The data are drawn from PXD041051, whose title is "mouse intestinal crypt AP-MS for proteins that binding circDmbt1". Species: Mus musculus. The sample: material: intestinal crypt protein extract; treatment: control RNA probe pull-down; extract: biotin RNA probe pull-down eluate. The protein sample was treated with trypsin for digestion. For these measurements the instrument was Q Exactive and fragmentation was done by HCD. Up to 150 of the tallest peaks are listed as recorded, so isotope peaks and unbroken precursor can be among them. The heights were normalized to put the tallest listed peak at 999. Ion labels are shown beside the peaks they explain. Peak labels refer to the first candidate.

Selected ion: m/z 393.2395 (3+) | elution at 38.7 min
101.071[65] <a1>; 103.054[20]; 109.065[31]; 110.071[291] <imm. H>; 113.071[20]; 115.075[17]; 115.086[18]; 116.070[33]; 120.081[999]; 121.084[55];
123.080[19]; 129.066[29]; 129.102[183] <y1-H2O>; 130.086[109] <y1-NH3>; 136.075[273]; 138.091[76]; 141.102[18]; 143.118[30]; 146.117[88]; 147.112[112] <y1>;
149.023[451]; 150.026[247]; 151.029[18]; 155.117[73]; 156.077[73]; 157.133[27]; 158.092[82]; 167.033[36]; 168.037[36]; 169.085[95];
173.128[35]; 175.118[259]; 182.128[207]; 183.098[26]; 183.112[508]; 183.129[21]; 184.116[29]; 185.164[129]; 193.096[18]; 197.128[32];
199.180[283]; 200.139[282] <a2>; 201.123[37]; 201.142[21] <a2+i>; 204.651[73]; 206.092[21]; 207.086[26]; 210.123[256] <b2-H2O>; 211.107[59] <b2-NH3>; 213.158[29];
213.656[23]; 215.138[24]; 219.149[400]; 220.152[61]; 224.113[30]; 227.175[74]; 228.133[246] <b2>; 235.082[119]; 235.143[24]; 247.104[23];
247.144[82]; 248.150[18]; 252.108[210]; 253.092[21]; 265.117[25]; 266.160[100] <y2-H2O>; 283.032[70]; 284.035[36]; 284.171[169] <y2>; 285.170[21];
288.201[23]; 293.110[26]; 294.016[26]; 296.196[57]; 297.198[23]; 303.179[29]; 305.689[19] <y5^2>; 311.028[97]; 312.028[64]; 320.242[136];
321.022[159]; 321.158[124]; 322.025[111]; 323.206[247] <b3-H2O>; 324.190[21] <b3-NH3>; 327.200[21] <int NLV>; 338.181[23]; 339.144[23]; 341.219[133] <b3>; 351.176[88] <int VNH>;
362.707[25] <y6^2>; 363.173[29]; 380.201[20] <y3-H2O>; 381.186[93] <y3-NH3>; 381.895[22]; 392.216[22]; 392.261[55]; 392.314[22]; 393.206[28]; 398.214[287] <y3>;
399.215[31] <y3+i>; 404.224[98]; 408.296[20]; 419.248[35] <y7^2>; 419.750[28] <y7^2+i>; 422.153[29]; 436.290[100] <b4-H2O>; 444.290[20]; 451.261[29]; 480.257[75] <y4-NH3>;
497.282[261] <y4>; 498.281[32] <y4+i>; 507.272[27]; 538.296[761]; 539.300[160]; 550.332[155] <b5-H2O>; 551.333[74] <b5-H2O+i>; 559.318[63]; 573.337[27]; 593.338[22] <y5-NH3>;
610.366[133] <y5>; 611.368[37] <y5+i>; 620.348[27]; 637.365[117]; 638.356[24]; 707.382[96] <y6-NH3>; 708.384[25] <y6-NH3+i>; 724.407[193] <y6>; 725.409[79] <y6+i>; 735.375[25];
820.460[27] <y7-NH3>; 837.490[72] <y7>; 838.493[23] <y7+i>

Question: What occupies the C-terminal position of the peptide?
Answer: That is lysine (K).

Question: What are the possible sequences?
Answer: QVIINLVNHK
Reliability: 0.99

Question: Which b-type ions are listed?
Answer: b2 and b3.